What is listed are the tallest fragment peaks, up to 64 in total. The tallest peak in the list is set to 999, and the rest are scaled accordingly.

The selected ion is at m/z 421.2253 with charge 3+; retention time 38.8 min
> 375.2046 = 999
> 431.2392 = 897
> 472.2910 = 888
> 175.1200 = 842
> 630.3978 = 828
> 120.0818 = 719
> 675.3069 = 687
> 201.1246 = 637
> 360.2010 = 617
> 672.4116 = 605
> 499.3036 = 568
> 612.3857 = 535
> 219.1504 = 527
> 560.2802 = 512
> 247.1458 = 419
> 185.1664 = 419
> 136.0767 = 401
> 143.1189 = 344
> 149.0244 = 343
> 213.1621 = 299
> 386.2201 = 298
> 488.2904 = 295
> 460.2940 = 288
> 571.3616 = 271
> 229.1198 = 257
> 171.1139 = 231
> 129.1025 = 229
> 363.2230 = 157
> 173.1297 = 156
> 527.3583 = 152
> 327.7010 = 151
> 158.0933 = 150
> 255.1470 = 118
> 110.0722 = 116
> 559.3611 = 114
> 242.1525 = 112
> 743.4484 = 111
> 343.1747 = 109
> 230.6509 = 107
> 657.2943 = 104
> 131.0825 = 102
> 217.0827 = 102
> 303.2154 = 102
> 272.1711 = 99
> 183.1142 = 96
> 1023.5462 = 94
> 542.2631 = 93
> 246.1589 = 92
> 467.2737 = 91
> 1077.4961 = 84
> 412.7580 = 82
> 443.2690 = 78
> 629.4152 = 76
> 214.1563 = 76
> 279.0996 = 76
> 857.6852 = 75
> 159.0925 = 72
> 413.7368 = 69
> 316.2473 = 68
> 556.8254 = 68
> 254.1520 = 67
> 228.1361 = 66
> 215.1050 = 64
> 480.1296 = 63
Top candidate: FVQIVDEANAR
Certainty: 0.99
Competing matches: none
Elemental formula: C55H88N16O18; Theoretical neutral mass: 1260.6463 Da; Source protein: Dual specificity protein phosphatase 23 (DUSP23, Q9BVJ7); Protein positions: 77-87; Protein's organism: Homo sapiens; Order taken from the database: F1-V2
Peak labels: Imm-F = 120.0818 | y(1)-NH3 = 158.0933 | y(1) = 175.1200 | IV-CO internal = 185.1664 | IV internal = 213.1621 | QI-CO internal = 214.1563 | VD internal = 215.1050 | a(2) = 219.1504 | VQ internal = 228.1361 | QI internal = 242.1525 | y(2) = 246.1589 | b(2) = 247.1458 | y(3)-NH3 = 343.1747 | y(3) = 360.2010 | b(3) = 375.2046 | y(4) = 431.2392 | a(4) = 460.2940 | b(4) = 488.2904 | y(5) = 560.2802 | y(6)-H2O = 657.2943 | y(6) = 675.3069

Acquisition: Sample origin: Homo sapiens. The digestion used trypsin. Tandem mass spectra were obtained by HCD.